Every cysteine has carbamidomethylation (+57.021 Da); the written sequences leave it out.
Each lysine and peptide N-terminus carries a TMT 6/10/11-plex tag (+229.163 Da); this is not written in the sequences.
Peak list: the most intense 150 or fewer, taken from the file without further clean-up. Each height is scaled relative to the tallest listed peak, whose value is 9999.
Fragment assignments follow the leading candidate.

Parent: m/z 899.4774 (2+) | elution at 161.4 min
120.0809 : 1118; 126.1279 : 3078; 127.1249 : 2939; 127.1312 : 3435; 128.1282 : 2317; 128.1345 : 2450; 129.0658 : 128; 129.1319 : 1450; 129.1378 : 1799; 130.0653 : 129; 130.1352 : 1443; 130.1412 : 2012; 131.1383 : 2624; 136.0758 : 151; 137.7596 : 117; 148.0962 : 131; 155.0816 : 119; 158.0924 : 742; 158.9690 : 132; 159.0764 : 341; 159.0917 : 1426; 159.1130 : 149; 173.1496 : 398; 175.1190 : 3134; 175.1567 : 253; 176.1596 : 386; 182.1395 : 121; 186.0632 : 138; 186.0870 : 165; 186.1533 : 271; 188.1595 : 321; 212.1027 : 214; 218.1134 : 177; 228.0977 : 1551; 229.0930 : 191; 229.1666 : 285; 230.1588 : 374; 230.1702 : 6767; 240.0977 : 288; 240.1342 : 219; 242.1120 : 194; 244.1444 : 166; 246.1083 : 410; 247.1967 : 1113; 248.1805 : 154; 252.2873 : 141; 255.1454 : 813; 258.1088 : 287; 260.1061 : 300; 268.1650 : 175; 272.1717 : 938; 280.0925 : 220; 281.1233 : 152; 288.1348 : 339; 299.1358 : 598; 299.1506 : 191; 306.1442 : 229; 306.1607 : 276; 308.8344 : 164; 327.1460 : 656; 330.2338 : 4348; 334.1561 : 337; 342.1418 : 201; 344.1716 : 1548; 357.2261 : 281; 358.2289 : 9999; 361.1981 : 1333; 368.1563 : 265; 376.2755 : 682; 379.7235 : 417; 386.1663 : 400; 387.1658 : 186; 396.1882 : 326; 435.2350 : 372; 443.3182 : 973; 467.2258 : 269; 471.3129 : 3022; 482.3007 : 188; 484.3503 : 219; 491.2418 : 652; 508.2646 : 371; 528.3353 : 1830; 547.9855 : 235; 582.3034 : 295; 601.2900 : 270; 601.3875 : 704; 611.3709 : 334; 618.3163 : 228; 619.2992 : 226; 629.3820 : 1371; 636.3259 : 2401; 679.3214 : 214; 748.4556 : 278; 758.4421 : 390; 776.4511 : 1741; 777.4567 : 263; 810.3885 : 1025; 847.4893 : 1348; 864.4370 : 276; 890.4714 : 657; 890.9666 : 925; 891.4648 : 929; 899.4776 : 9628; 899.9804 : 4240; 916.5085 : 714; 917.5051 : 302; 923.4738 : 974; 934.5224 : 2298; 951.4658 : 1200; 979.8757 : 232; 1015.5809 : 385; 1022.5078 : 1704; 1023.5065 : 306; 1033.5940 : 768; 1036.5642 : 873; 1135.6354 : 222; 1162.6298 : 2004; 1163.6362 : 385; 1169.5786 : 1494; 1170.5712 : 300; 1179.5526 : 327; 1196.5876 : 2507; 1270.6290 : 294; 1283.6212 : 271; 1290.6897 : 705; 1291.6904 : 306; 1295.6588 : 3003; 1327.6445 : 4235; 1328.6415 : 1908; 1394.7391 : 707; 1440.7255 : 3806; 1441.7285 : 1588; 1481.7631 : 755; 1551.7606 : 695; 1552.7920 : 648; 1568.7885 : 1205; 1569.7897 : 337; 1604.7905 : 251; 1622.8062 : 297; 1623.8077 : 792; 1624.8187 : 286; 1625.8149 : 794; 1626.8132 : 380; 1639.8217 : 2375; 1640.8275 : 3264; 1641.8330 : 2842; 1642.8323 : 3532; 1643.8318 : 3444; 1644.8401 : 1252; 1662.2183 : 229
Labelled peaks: 120.08 immonium F; 126.13 tag reporter; 127.12 tag reporter; 127.13 tag reporter; 128.13 tag reporter; 128.13 tag reporter; 129.13 tag reporter; 129.14 tag reporter; 130.14 tag reporter; 130.14 tag reporter; 131.14 tag reporter; 158.09 y1-17; 159.08 int. GT; 159.09 immonium W; 175.12 y1; 230.17 cleaved tag; 240.10 int. EQ-18; 258.11 int. EQ; 288.13 int. GTF-18; 306.14 int. GTF; 306.16 int. FW-28; 330.23 a1; 334.16 int. FW; 344.17 y2-17; 358.23 b1; 361.20 y2; 443.32 a2; 471.31 b2; 491.24 y3-17; 508.26 y3; 528.34 b3; 601.39 a4; 611.37 b4-18; 618.32 y4-18; 619.30 y4-17; 629.38 b4; 636.33 y4; 748.46 a5; 758.44 b5-18; 776.45 b5; 777.46 b5 13C; 847.49 b6; 864.44 y6; 890.47 precursor-18(2+); 890.97 precursor-17(2+); 891.46 precursor-17(2+) 13C; 899.48 precursor(2+); 899.98 precursor(2+) 13C; 916.51 b7-18; 917.51 b7-18 13C; 934.52 b7; 951.47 y7; 1015.58 b8-18; 1022.51 y8; 1023.51 y8 13C; 1033.59 b8; 1162.63 b9; 1163.64 b9 13C; 1169.58 y9; 1270.63 y10; 1290.69 b10; 1291.69 b10 13C; 1327.64 y11; 1328.64 y11 13C; 1440.73 y12; 1441.73 y12 13C
Best hit: QIGTFASVEQFWR
Confidence in the match: 99%
Chemical formula: C81[13C]4H125N20[15N]O22
Precursor mass error: -0.6 ppm
Bond coverage: 12 of 12
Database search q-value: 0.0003
Protein's organism: Homo sapiens
Order not fixed by the main ion series: none

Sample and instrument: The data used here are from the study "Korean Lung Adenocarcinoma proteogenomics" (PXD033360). The sample under study is from Homo sapiens. Recorded for this sample: material: lung tissue; clinical group: never-smoker lung adenocarcinoma without EGFR or ALK alteration; extract: tryptic peptides, high-pH reversed-phase fraction, global proteome; fraction: 12. The protease here was trypsin. The spectra come from Q Exactive, and fragmentation was by HCD.